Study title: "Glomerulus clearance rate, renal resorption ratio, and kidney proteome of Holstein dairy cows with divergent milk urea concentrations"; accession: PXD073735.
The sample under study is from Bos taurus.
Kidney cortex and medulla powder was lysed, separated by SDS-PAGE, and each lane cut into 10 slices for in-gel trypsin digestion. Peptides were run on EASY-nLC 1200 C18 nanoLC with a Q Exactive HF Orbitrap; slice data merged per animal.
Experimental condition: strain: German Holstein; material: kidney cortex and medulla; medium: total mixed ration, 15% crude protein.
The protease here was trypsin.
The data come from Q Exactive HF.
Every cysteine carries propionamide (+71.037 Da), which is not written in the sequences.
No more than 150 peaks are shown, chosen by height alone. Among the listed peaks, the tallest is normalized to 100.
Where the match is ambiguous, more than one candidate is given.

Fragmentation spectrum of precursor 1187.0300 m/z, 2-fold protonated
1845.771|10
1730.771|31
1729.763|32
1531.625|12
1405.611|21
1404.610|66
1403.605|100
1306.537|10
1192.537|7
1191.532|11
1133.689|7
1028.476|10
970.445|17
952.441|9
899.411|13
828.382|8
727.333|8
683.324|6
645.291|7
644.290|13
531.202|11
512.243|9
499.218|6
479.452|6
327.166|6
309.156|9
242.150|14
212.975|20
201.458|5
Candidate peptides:
1. LQGTEDPTQPDYEATSQSYSR (99%)
Elemental formula: C99H149N27O41
Error: +2.1 ppm
Intensity explained: 83%
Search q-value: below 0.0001
Organism: Bos taurus
Neutral mass: 2372.045 Da
Stretches of unproven order: L1-Q2, G3-D6, P7-Q9, S16-Q17, S18-R21
Peak identities: y4 (512.243), y6 (727.333), y7 (828.382), y8 (899.411), y9 (1028.476), y10 (1191.532), y11 (1306.537), y12 (1403.605), y15 (1729.763), b2 (242.150), b6 (644.290), b9 (970.445), b9-18 (952.441), PTQ-18 internal (309.156), PTQ internal (327.166), b6 13C (645.291), y10 13C (1192.537), y12 13C (1404.610), y12 13C2 (1405.611), y15 13C (1730.771)